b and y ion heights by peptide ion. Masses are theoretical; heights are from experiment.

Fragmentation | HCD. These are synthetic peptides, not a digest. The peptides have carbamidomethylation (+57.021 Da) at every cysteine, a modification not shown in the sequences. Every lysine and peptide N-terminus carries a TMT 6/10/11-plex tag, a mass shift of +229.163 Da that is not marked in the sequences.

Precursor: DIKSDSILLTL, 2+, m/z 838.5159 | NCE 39
132.102 3 y1
233.150 12 y2
345.197 12 b1
458.281 4 b2
509.303 100 b5²⁺
552.819 84 b6²⁺
609.361 74 b7²⁺
665.903 59 b8²⁺
722.445 12 b9²⁺
772.969 3 b10²⁺
815.539 2 b3
861.493 3 y8
1017.598 7 b5
1104.630 7 b6
1217.714 5 b7
1330.798 3 b8

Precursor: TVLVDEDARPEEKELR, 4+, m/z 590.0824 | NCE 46
175.119 73 y1
209.126 2 y3²⁺
288.203 80 y2
331.218 67 b1
377.219 3 y7³⁺
387.755 6 y4²⁺
417.246 4 y3
430.286 100 b2
452.277 10 y5²⁺
452.931 35 y9³⁺
491.274 3 y10³⁺
516.798 8 y6²⁺
534.288 4 y11³⁺
543.370 77 b3
565.324 52 y7²⁺
614.840 2 b9²⁺
642.439 17 b4
676.371 1 y15³⁺
678.893 19 y9²⁺
727.888 3 b11²⁺
728.404 5 b15³⁺
736.407 3 y10²⁺
757.466 33 b5
774.503 3 y4
792.409 5 b12²⁺
800.928 6 y11²⁺
858.442 5 y12²⁺
886.508 9 b6
903.546 3 y5
907.976 5 y13²⁺
964.518 4 y14²⁺
1001.535 17 b7
1014.052 2 y15²⁺
1032.589 2 y6
1072.572 2 b8
1129.641 10 y7

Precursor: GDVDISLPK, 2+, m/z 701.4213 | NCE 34
287.192 5 b1
376.276 9 y1
402.219 34 b2
473.328 100 y2
501.287 9 b3
586.413 10 y3
616.314 61 b4
673.445 21 y4
729.398 16 b5
786.529 24 y5
816.430 22 b6
901.556 10 y6
929.514 20 b7
1000.624 6 y7
1115.651 1 y8

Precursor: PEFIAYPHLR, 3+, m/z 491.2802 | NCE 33
175.119 11 y1
213.135 11 y3²⁺
261.661 50 y4²⁺
288.203 8 y2
343.193 6 y5²⁺
378.711 1 y6²⁺
425.262 17 y3
456.266 32 b2
522.315 100 y4
603.334 65 b3
685.378 16 y5
716.418 28 b4
756.415 22 y6
787.455 36 b5
869.499 1 y7
950.518 3 b6

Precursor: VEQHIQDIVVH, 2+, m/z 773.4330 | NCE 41
156.077 100 y1
255.145 23 y2
329.239 11 b1
354.214 3 y3
418.745 19 b5²⁺
458.281 29 b2
482.774 18 b6²⁺
540.288 81 b7²⁺
586.340 76 b3
596.830 3 b8²⁺
723.399 60 b4
836.483 13 b5
964.541 3 b6
1079.568 20 b7
1192.652 3 b8
1291.721 1 b9

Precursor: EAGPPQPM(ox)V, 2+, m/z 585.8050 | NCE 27
265.122 4 y2
359.213 2 b1
362.174 100 y3
430.250 2 b2
487.271 8 b3
584.324 4 b4
809.435 94 b6